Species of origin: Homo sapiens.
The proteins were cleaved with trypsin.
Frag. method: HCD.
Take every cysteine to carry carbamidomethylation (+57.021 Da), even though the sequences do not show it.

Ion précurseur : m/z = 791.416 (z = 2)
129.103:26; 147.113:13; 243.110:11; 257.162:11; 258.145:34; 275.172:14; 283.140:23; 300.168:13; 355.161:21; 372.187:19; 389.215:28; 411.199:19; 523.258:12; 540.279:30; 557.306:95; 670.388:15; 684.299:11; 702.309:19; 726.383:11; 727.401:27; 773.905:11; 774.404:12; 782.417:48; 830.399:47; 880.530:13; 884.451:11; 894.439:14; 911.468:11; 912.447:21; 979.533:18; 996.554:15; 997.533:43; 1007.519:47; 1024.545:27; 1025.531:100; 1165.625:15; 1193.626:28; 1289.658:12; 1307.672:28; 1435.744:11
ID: Q(deam)AESERPILPANQK
How sure: 90%
Modified residues: deamidation on Q1 | Formula: C67H112N20O24 | Calculated mass: 1580.8158 Da | Source protein: Microprocessor complex subunit DGCR8 (DGCR8, Q8WYQ5) | Residues: 475-488 | Organism: Homo sapiens | Observed mass: 1580.817 Da | Residues the ladder does not order: Q1-R6, P7-I8, P10-A11
Peaks accounted for:
- b9+, 1025.531
- y5+, 557.306
- prec-H2O++, 782.417
- b9-H2O+, 1007.519
- a9+, 997.533
- y2-NH3+, 258.145
- y5-NH3+, 540.279
- b12+, 1307.672
- y3+, 389.215
- b11+, 1193.626
- y1-H2O+, 129.103
- internal-PAN, 283.140
- b8+, 912.447
- internal-PANQ, 411.199
- b6+, 702.309
- y3-NH3+, 372.187
- y6+, 670.388
- a11+, 1165.625
- y2+, 275.172
- b8-H2O+, 894.439
- y1+, 147.113
- y8+, 880.530
- b12-H2O+, 1289.658
- b13+, 1435.744
- b6-H2O+, 684.299
- internal-NQ, 243.110
- a8+, 884.451
- y2-H2O+, 257.162